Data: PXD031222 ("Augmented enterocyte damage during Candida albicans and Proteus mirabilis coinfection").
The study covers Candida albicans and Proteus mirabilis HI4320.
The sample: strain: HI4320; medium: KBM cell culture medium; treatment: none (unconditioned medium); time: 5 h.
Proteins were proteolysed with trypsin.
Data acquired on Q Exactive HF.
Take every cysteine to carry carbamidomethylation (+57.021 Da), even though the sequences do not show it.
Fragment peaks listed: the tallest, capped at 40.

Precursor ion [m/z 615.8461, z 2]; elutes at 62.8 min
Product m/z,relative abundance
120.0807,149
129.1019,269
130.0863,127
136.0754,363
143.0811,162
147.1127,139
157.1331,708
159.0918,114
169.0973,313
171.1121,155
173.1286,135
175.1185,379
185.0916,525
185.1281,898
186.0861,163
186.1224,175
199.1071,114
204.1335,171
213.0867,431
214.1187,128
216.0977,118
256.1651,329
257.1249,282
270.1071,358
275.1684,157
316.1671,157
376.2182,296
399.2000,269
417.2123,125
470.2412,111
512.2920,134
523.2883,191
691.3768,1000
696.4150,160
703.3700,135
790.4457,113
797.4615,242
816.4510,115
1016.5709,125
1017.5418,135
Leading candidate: IAAANVPAFTAGK
Match probability: 0.99
Alternatives: n/a
Chemical formula: C56H91N15O16 | Intensity explained: 60% | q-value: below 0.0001 | Protein: DNA-binding protein HU-alpha (HU-2) (hupA, B4EYT5) | Location: 71-83 | Measured neutral mass: 1229.678 Da
Fragment ions:
m/z 147.1127: y1
m/z 204.1335: y2
m/z 275.1684: y3
m/z 376.2182: y4
m/z 523.2883: y5
m/z 691.3768: y7
m/z 790.4457: y8
m/z 185.1281: b2
m/z 256.1651: b3
m/z 129.1019: y1-H2O
m/z 130.0863: y1-NH3
m/z 186.1224: y2-H2O
m/z 157.1331: a2
m/z 143.0811: internal AA
m/z 169.0973: internal PA
m/z 186.0861: internal AN
m/z 214.1187: internal NV
m/z 257.1249: internal AAN
m/z 316.1671: internal PAF
m/z 417.2123: internal PAFT
m/z 120.0807: immonium F